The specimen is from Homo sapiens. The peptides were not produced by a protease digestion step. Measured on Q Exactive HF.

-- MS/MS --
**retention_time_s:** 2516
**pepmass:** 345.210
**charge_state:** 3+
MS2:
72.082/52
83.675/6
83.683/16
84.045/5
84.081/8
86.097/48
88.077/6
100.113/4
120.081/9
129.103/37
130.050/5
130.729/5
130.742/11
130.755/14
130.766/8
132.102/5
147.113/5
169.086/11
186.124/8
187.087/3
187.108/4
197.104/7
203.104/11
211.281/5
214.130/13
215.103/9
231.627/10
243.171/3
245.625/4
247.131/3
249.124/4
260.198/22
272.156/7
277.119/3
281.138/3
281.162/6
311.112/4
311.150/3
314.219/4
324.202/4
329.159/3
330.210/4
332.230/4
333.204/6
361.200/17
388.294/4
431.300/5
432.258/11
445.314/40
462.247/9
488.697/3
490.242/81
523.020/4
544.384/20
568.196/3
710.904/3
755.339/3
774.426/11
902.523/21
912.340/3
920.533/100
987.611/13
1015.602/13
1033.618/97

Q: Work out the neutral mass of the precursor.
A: Using (m/z − 1.00728) × 3, the mass is 1032.608 Da.

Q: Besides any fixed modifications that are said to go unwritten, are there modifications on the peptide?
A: The answer is no.

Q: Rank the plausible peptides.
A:
  GRFEVGKKI: confident, 99%

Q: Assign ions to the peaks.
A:
1033.618,prec
490.242,b4
72.082,immonium V
86.097,immonium L/I
445.314,y4
260.198,y2
902.523,b8
544.384,y5
361.200,b3
214.130,b2
774.426,b7
462.247,a4
120.081,immonium F
84.081,immonium K-NH3
186.124,int(GK)
197.104,b2-NH3
333.204,a3
84.045,immonium E-H2O
132.102,y1
314.219,int(GKK)
245.625,b4^2
388.294,y3
249.124,int(FE-CO)
243.171,y2-NH3
277.119,int(FE)

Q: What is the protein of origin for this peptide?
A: Ubiquitin-conjugating enzyme E2 J1 (UBE2J1, Q9Y385), residues 82 to 90.

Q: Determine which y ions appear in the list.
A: y1, y2, y3, y4 and y5.

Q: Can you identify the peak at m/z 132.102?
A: m/z: 132.102 | Ion: y1 | Description: the last residue (I), charge 1+

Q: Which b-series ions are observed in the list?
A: b2, b3, b4, b7 and b8.